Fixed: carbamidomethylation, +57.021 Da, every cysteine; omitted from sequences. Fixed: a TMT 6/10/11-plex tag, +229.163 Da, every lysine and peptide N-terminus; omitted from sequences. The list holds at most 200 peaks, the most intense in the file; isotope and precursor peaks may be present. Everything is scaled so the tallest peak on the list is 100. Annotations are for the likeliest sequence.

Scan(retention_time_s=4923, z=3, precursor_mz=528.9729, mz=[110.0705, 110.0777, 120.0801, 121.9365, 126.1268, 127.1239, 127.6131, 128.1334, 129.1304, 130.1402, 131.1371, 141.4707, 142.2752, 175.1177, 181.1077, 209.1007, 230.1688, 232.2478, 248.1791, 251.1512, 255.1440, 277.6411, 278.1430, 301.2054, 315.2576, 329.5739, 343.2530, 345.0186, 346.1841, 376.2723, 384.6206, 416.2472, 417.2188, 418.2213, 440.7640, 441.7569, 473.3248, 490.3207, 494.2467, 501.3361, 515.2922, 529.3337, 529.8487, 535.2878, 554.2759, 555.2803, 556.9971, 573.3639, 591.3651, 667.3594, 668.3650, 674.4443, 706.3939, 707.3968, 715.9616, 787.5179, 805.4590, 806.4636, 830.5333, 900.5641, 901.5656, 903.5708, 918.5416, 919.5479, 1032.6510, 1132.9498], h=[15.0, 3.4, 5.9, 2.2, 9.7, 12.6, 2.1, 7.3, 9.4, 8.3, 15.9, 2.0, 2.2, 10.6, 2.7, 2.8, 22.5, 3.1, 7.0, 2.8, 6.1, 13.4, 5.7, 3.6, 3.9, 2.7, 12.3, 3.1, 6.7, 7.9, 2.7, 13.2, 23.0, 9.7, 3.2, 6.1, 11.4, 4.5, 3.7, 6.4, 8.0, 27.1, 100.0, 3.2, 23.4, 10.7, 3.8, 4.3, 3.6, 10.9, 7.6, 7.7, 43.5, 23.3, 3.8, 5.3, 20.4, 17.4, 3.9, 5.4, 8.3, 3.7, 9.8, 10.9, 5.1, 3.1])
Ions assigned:
  175.1177 y1 +R
  346.1841 y3 +GN
  417.2188 y4 +A
  554.2759 y5 +H
  277.6411 y5^2
  667.3594 y6 +L
  343.2530 b1 +L
  490.3207 b2 +F
  591.3651 b3 +T
  706.3939 b4 +D
  805.4590 b5 +V
  918.5416 b6 +L
  573.3639 b3-18
  315.2576 a1
  181.1077 HA-28 internal
  209.1007 HA internal
  110.0705 immonium H
  120.0801 immonium F
  230.1688 tag ion
  126.1268 reporter ion
  127.1239 reporter ion
  128.1334 reporter ion
  129.1304 reporter ion
  130.1402 reporter ion
  131.1371 reporter ion
  278.1430 y5^2 iso1
  418.2213 y4 iso1
  555.2803 y5 iso1
  668.3650 y6 iso1
  707.3968 b4 iso1
  806.4636 b5 iso1
  919.5479 b6 iso1
Ranked matches:
* LFTDVLLHAGNR, 99%
Mods: only the fixed ones; Formula: C69[13C]4H118N19[15N]O19; Calculated monoisotopic mass: 1583.8987 Da; Error: -1.1 ppm; Explained intensity: 58%; Bond coverage: 10 of 11; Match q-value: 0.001; Precursor neutral mass: 1583.897 Da; Order not shown by the fragments: G10-N11

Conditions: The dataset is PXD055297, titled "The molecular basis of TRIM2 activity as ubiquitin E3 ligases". The study covers Homo sapiens and Mus musculus. Recorded for this sample: method: TMT isobaric labelling, high pH reversed-phase fractionation, nanoLC-MS/MS DDA; fraction: fraction 7. Digestion was done with trypsin. The spectra were recorded with HCD fragmentation.